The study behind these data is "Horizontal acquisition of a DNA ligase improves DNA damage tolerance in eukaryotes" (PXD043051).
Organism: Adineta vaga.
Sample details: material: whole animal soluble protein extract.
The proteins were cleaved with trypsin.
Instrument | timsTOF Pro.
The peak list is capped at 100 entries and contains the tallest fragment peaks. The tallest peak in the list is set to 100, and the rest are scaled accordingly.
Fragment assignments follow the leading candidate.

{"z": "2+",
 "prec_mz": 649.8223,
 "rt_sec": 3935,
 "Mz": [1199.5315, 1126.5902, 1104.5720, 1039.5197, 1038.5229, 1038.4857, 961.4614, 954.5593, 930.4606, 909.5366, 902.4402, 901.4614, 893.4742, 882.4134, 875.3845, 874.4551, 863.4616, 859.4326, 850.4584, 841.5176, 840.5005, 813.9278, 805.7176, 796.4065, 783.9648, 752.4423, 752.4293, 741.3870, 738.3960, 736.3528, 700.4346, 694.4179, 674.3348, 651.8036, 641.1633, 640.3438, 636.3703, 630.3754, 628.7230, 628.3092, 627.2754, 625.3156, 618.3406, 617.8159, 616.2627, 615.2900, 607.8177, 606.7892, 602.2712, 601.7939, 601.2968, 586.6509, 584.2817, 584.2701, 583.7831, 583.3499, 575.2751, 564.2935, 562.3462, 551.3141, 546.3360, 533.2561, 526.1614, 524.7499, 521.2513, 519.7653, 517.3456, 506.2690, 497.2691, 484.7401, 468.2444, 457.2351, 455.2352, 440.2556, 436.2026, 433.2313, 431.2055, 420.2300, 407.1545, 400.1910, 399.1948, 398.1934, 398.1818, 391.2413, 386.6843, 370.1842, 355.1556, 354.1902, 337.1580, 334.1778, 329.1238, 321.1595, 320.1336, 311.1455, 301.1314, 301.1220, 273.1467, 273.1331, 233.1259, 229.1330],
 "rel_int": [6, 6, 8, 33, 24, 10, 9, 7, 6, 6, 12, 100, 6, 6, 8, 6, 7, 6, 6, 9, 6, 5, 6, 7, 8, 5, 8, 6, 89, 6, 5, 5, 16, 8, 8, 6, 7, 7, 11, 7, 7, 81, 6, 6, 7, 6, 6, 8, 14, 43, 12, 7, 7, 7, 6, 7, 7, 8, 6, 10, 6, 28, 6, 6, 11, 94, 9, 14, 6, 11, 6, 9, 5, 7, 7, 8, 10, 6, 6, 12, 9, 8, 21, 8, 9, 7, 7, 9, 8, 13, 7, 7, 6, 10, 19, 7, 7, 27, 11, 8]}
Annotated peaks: y5 = 625.3156 | y6 = 738.3960 | y7 = 901.4614 | y8 = 1038.5229 | y8 2+ = 519.7653 | y9 2+ = 601.2968 | b3 = 398.1818 | b5 = 674.3348 | b8 = 961.4614 | y2-NH3 = 321.1595 | y3-NH3 = 420.2300 | a2 = 233.1259 | a3 = 370.1842 | int YLG = 334.1778
Peptide candidates:
  PYHYLGMVYR (confidence 0.99)
Modifications: none
Calculated monoisotopic mass: 1297.6278 Da
Error: +1.8 ppm
Share of listed intensity explained: 39%
Bonds covered: 6 of 9
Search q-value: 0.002
Precursor neutral mass: 1297.630 Da
Order not fixed by the main ion series: G6-V8, Y9-R10